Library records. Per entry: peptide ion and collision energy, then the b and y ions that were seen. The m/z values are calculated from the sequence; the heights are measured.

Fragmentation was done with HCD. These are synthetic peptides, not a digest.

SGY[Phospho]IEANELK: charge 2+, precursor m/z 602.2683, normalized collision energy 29
145.061 : 18% b2; 147.113 : 16% y1; 260.197 : 17% y2;
388.090 : 100% b3; 389.239 : 5% y3; 501.174 : 20% b4;
503.282 : 17% y4; 530.242 : 2% y8++; 558.752 : 19% y9++;
574.320 : 50% y5; 630.217 : 11% b5; 701.254 : 6% b6;
703.362 : 81% y6; 815.297 : 4% b7; 816.446 : 72% y7;
944.340 : 9% b8; 1057.424 : 2% b9; 1059.476 : 36% y8;
1116.497 : 5% y9

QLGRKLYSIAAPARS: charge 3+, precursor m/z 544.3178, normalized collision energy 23
430.241 : 50% y4; 501.278 : 50% y5; 530.319 : 50% b9++;
572.315 : 100% y6

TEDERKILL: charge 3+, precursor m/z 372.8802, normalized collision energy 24
132.102 : 32% y1; 231.098 : 10% b2; 245.186 : 9% y2;
321.737 : 2% y5++; 346.124 : 7% b3; 386.258 : 39% y6++;
436.727 : 2% b7++; 443.771 : 62% y7++; 493.269 : 6% b8++;
508.293 : 100% y8++

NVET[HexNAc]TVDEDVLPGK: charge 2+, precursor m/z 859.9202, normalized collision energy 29
214.119 : 41% b2; 301.187 : 100% y3; 343.161 : 21% b3;
414.271 : 25% y4; 513.340 : 12% y5; 628.366 : 11% y6;
757.409 : 14% y7; 872.436 : 37% y8; 971.504 : 20% y9;
1072.552 : 28% y10

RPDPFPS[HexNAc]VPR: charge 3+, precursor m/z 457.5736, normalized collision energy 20
233.624 : 4% b4++; 254.161 : 23% b2; 272.172 : 6% y2;
307.158 : 4% b5++; 369.188 : 100% b3; 379.706 : 19% y5++;
466.241 : 76% b4; 613.309 : 57% b5; 758.404 : 38% y5

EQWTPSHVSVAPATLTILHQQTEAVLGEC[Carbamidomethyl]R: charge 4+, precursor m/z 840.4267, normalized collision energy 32
175.119 : 33% y1; 258.108 : 46% b2; 335.150 : 27% y2;
521.214 : 63% y4; 634.298 : 60% y5; 690.365 : 21% b19+++;
714.338 : 52% y12++; 733.366 : 27% y6; 770.880 : 21% y13++;
804.403 : 42% y7; 877.946 : 29% y15++; 933.446 : 31% y8;
938.824 : 27% y26+++; 972.506 : 12% y27+++; 985.012 : 35% y17++;
1020.531 : 23% y18++; 1034.494 : 58% y9; 1069.057 : 100% y19++;
1104.576 : 29% y20++; 1151.548 : 21% b10; 1154.110 : 12% y21++;
1162.552 : 37% y10; 1197.626 : 44% y22++; 1222.585 : 19% b11;
1290.611 : 37% y11; 1427.670 : 31% y12; 1540.754 : 12% y13;
1754.885 : 10% y15

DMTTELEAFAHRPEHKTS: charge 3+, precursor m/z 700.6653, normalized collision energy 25
106.050 : 5% y1; 207.098 : 6% y2; 247.075 : 32% b2;
335.193 : 3% y3; 348.122 : 16% b3; 349.677 : 8% y6++;
427.728 : 3% y7++; 472.251 : 4% y4; 531.776 : 5% y9++;
578.213 : 3% b5; 605.310 : 8% y10++; 640.828 : 11% y11++;
698.347 : 33% y6; 705.350 : 34% y12++; 761.892 : 46% y13++;
826.413 : 42% y14++; 876.937 : 77% y15++; 927.461 : 100% y16++;
947.449 : 5% b16++; 997.973 : 3% b17++

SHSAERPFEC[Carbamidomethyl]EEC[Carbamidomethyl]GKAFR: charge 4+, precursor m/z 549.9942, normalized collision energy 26
225.098 : 35% b2; 369.689 : 4% y6++; 629.282 : 13% y15+++;
658.293 : 100% y16+++